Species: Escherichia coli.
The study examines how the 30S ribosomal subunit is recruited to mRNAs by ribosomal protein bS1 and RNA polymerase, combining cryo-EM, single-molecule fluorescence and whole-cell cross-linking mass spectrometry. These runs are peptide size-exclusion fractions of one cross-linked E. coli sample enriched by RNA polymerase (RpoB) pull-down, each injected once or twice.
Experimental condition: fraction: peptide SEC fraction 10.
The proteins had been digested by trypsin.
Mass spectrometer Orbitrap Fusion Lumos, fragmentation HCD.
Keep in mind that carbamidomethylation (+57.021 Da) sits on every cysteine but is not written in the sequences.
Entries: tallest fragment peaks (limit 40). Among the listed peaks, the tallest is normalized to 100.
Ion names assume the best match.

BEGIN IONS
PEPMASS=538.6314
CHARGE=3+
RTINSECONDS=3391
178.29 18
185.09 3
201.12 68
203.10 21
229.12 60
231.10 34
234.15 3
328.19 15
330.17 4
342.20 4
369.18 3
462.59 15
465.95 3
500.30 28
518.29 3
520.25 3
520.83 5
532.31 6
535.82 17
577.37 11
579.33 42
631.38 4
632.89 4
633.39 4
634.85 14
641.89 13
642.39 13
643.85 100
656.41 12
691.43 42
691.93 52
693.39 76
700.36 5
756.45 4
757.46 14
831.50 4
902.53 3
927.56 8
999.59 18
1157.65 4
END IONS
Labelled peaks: 643.85 -> y13²⁺; 693.39 -> y14²⁺; 201.12 -> a2; 229.12 -> b2; 579.33 -> y12²⁺; 500.30 -> y10²⁺; 999.59 -> y10; 535.82 -> y11²⁺; 462.59 -> y14³⁺; 328.19 -> b3; 634.85 -> y13-H2O²⁺; 342.20 -> int LVE; 1157.65 -> y12; 831.50 -> y8; 902.53 -> y9; 234.15 -> y2
Top hit: DLVESAPAALKEGVSK
How sure: 0.99
Error: +3.2 ppm | Share of listed intensity explained: 62% | Cleavages seen: 8 of 15 | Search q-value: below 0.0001 | Source protein: Large ribosomal subunit protein bL12 (rplL, P0A7K4) | Protein's organism: Escherichia coli | Observed mass: 1612.872 Da